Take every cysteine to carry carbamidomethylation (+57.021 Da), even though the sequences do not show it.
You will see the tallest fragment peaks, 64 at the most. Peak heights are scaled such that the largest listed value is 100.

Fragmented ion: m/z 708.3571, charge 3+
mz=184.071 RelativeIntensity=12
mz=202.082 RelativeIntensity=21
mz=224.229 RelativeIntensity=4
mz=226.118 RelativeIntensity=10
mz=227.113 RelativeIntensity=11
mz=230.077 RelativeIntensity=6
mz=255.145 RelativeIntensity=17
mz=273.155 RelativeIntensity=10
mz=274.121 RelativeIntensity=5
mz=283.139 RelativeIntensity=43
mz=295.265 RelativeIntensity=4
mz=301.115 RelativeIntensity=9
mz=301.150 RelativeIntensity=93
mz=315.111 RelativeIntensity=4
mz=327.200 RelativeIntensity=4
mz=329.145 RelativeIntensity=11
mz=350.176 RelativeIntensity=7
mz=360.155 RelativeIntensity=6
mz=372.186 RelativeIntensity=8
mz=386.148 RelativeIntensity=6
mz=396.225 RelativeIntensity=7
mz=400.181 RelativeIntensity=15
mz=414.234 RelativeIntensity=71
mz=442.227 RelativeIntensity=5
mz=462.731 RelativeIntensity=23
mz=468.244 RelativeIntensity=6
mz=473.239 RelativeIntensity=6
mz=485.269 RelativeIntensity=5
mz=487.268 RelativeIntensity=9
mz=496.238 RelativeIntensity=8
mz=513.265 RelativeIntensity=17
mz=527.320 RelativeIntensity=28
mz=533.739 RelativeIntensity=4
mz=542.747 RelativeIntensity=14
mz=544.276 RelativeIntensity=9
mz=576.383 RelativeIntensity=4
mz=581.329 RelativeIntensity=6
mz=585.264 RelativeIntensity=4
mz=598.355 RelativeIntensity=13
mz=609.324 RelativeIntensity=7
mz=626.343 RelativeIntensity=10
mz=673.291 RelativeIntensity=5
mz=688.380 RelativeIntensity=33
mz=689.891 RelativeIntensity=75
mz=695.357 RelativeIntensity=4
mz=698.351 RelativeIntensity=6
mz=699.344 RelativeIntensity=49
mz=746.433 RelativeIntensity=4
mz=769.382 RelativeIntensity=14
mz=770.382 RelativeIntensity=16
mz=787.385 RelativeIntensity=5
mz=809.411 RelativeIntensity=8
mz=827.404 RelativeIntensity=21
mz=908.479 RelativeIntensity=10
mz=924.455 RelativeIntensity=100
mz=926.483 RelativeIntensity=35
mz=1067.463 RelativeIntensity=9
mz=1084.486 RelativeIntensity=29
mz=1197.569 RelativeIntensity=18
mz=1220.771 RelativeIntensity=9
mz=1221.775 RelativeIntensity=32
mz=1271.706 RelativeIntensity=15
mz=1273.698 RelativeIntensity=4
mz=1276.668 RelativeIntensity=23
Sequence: [+43.0058]-GTVLLADNVICPGAPDFLAH
Certainty: confident, 99%
Modifications: carbamylation on the N-terminus | Calculated mass: 2122.0517 Da | Explained intensity: 66% | Backbone bonds with an ion: 13 of 19 | Protein match: Catechol O-methyltransferase (COMT, P21964) | Position in protein: 213-232 | Species: Homo sapiens | Residues whose order the peaks leave open: G1-T2, D7-V9, P15-D16, F17-L18, A19-H20
Assigned peaks:
227.113: y2
487.268: y4
699.344: y6
350.176: y6 2+
770.382: y7
827.404: y8
924.455: y9
462.731: y9 2+
1084.486: y10
542.747: y10 2+
1197.569: y11
202.082: b2
301.150: b3
414.234: b4
527.320: b5
598.355: b6
533.739: y10-H2O 2+
184.071: b2-H2O
283.139: b3-H2O
396.225: b4-H2O
809.411: b8-H2O
908.479: b9-H2O
273.155: a3
226.118: internal-PGA
230.077: internal-DN
274.121: internal-IC
301.115: internal-ADN
315.111: internal-CPG
327.200: internal-NVI
329.145: internal-DNV
360.155: internal-PDF
386.148: internal-CPGA
400.181: internal-ADNV
442.227: internal-DNVI
473.239: internal-PDFL
544.276: internal-PDFLA
585.264: internal-PGAPDF

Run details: The sample under study is from Homo sapiens. Conditions of this sample: strain: BT-474; material: cultured breast cancer cells; extract: full proteome, hydrophilic strong anion exchange fractionation; fraction: 13. Fragmentation = HCD.